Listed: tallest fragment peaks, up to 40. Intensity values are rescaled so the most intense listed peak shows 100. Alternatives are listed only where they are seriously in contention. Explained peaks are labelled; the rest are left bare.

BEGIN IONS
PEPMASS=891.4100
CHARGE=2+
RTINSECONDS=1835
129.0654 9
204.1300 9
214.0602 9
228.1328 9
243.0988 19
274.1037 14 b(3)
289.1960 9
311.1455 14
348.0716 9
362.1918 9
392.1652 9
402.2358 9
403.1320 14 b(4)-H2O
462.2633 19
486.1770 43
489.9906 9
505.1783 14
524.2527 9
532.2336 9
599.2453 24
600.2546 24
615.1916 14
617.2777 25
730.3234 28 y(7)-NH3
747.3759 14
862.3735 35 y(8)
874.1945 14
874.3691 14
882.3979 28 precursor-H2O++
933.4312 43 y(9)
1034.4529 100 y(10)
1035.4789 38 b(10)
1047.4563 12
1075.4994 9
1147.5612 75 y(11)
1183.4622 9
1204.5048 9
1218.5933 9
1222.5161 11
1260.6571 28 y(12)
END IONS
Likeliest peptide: ESGM(ox)TIITADDLDDAAK
Assignment confidence: 90%
Close rivals: none
Mods: oxidation on M4
Monoisotopic mass: 1780.8037 Da
Precursor error: +1.0 ppm
Intensity explained: 49%
Bond coverage: 7 of 16
Measured neutral mass: 1780.805 Da
Residues whose order the peaks leave open: E1-G3, M4-T5, D11-K17

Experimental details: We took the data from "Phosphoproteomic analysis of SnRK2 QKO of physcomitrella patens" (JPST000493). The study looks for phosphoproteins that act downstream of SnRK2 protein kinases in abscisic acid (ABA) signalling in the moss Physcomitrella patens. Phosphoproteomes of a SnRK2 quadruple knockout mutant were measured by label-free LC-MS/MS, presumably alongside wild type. Phosphopeptide analysis by LC-MS/MS on a TripleTOF 5600; identification with Mascot and label-free quantification with Skyline. Digestion was done with trypsin. Mass spectrometer used: TripleTOF 5600.